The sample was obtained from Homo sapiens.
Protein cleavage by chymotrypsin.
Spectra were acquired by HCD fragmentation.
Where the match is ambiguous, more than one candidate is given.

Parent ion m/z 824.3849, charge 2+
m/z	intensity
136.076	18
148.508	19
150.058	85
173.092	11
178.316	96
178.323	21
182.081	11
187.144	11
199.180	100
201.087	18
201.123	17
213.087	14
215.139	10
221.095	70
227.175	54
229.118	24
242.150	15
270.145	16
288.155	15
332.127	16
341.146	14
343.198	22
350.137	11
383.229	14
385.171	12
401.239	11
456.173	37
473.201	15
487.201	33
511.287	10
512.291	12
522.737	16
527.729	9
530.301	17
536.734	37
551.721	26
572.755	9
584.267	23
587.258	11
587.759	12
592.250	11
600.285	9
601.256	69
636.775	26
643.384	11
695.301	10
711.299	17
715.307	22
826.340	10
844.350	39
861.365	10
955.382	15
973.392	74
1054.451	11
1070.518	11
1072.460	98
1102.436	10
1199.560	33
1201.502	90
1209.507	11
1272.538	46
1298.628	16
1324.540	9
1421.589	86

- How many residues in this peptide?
  It contains 14 residues.

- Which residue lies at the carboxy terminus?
  That is leucine or isoleucine (L/I).

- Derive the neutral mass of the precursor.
  It is 1646.755 Da, since (m/z − 1.00728) × 2 gives that value.

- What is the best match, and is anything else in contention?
  PDQDKMEEVEAMLL
ID confidence: fairly confident
Alternatives: nothing close

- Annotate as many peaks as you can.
  213.087 b2, 227.175 y2-H2O, 332.127 int EAM, 341.146 b3, 456.173 b4, 487.201 b8++, 527.729 b9-H2O++, 536.734 b9++, 584.267 b5, 592.250 b10-H2O++, 601.256 b10++, 636.775 b11++, 715.307 b6, 826.340 b7-H2O, 844.350 b7, 955.382 b8-H2O, 973.392 b8, 1054.451 b9-H2O, 1072.460 b9, 1201.502 b10, 1272.538 b11

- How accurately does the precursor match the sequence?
  By calculation the m/z is 824.3839, which means an error of +1.3 ppm.